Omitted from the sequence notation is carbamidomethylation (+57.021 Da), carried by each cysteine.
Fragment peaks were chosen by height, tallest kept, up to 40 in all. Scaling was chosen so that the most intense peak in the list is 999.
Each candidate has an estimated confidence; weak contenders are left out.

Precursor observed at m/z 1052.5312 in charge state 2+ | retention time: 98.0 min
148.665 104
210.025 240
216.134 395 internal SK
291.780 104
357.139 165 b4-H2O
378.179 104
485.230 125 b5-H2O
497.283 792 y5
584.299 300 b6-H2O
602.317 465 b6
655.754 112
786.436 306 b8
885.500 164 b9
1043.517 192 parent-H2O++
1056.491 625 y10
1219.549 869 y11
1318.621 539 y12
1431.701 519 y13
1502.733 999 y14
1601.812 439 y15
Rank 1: DATSKVALVYGQMNEPPGAR [probable]
Mods: none | Chemical formula: C90H146N26O30S | Bonds covered: 7 of 19 | Stretches of unproven order: D1-K5, G11-E15, P16-R20

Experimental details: Species listed for the study: Homo sapiens and Mus musculus. Enzyme used for proteolysis: trypsin. Measurements were performed with Q Exactive as the instrument.